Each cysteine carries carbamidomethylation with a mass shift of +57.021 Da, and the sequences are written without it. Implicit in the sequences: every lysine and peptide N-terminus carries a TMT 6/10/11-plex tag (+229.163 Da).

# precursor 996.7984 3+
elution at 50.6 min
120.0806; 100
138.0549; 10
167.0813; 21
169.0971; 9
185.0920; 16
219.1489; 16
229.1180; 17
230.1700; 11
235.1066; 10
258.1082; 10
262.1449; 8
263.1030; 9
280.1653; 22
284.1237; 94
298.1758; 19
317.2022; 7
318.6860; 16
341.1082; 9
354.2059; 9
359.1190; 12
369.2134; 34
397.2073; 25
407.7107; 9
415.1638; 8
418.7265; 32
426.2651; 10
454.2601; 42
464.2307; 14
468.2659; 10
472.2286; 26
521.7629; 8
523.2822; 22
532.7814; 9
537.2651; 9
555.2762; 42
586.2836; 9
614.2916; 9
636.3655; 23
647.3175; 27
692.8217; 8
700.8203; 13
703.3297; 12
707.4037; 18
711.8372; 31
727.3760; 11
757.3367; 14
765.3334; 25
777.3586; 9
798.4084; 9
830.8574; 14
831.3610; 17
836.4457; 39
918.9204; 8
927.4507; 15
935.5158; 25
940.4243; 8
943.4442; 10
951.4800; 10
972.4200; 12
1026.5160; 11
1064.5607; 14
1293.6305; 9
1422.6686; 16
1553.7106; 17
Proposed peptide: SHCIAEVENDEMPADLPSLAADFVE
Confidence: good, 90%
PTMs: only the fixed ones
Elemental formula: C125[13C]4H199N30[15N]O46S2
Calculated monoisotopic mass: 2987.3731 Da
Error: +0.1 ppm
Explained intensity: 47%
Cleavages seen: 9 of 24
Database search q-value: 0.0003
Measured neutral mass: 2987.373 Da
Order not fixed by the main ion series: E8-D10, M12-E25
Fragment assignments: F immonium = 120.0806, y2-H2O = 229.1180, intact tag = 230.1700, int AAD = 258.1082, int LPS-H2O = 280.1653, int PAD = 284.1237, int LPS = 298.1758, b1 = 317.2022, int END-H2O = 341.1082, int END = 359.1190, int PSLA = 369.2134, int PADL = 397.2073, int MPAD = 415.1638, a2 = 426.2651, b2 = 454.2601, b6²⁺ = 464.2307, int PSLAAD = 555.2762, b3 = 614.2916, b10²⁺ = 692.8217, b4 = 727.3760, b11²⁺ = 757.3367, b5 = 798.4084, b6 = 927.4507, b7 = 1026.5160

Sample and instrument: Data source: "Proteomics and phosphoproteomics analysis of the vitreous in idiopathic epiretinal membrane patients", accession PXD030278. The analysed material came from Homo sapiens. The protein sample was treated with trypsin for digestion. The mass spectrometer used was Orbitrap Exploris 480, with HCD as the fragmentation method.